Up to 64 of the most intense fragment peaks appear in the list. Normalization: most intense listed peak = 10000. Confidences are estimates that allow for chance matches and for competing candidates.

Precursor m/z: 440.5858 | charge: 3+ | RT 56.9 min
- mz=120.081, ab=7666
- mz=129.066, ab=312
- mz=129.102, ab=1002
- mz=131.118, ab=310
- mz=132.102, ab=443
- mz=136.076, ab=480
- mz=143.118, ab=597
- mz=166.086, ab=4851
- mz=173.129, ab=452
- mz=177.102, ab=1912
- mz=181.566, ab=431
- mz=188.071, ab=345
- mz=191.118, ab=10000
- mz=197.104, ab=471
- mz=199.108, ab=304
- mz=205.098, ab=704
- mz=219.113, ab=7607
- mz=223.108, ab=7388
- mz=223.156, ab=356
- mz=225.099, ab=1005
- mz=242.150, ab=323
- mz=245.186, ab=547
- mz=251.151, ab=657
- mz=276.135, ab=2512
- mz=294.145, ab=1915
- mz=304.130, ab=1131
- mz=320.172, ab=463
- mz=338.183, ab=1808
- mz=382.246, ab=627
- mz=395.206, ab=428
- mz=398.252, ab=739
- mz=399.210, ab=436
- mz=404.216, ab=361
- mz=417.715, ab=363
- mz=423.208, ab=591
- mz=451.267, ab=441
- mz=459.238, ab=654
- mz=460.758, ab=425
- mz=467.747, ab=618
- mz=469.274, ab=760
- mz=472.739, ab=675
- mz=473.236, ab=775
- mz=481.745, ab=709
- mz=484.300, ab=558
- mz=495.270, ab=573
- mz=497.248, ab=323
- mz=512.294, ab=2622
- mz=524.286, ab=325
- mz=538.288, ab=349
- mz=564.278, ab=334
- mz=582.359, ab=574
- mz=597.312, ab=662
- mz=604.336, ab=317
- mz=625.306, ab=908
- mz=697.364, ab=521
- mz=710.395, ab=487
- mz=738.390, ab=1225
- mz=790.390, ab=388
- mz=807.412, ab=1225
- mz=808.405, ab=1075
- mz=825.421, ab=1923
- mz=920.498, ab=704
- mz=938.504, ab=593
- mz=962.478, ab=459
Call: IQRNPEISHLL
Estimated probability: 99%
Modified residues: none
Molecular formula: C58H98N18O17
Calculated monoisotopic mass: 1318.7357 Da
Precursor mass error: -0.1 ppm
Explained intensity: 31%
Bonds covered: 8 of 10
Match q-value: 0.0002
Observed mass: 1318.736 Da
What each peak is:
- y_1, 132.102
- b_3-NH3^2+, 191.118
- b_2, 242.150
- y_2, 245.186
- int(ISH-H2O), 320.172
- int(ISH), 338.183
- y_3, 382.246
- b_3, 398.252
- int(QRN), 399.210
- y_4-H2O, 451.267
- y_4, 469.274
- a_4, 484.300
- b_4-NH3, 495.270
- int(RNPE), 497.248
- b_4, 512.294
- b_9^2+, 538.288
- int(PEISH), 564.278
- y_5, 582.359
- a_6, 710.395
- b_6, 738.390
- b_8-H2O, 920.498
- b_8, 938.504

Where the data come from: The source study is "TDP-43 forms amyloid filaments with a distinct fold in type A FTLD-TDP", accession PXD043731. The biological source of the sample is Homo sapiens. The proteins had been digested by chymotrypsin. Instrument: Orbitrap Eclipse; fragmentation: HCD.